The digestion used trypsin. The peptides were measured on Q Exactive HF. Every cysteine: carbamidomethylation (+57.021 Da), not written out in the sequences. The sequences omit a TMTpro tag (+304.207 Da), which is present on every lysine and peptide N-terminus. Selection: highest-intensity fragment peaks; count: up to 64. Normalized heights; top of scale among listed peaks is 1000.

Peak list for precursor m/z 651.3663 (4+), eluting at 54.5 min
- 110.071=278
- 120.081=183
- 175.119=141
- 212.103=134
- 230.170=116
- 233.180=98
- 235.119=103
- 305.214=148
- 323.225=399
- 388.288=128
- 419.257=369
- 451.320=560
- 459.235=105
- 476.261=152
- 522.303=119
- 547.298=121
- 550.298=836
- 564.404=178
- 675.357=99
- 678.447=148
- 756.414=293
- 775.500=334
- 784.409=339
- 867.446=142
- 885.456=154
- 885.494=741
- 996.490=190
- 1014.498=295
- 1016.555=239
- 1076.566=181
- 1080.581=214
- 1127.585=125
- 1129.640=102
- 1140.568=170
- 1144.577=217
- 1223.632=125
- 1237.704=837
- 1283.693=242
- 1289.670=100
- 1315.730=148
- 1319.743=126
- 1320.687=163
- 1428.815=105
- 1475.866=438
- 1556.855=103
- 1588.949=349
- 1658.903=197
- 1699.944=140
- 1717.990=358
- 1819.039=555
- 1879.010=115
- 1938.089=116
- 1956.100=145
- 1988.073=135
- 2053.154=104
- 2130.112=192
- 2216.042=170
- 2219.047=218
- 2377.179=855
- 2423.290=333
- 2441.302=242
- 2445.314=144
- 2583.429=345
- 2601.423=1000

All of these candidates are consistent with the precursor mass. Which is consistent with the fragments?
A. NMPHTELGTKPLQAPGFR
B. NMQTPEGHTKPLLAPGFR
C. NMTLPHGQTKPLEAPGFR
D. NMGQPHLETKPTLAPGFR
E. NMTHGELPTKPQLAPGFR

Candidate A: NMPHTELGTKPLQAPGFR. Matched b and y ion counts: 17 for A, 6 for B, 6 for C, 6 for D and 7 for E.

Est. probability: 99%
Fragment annotation:
* 175.119 = y1
* 476.261 = y4
* 547.298 = y5
* 675.357 = y6
* 885.494 = y8
* 1475.866 = y11
* 1588.949 = y12
* 1717.990 = y13
* 1819.039 = y14
* 1956.100 = y15
* 2053.154 = y16
* 419.257 = b1
* 550.298 = b2
* 784.409 = b4
* 885.456 = b5
* 1014.498 = b6
* 1127.585 = b7
* 459.235 = y4-NH3
* 1938.089 = y15-H2O
* 867.446 = b5-H2O
* 996.490 = b6-H2O
* 1699.944 = b10-H2O
* 522.303 = a2
* 756.414 = a4
* 235.119 = internal-PH
* 110.071 = Imm-H
* 120.081 = Imm-F
* 305.214 = intact tag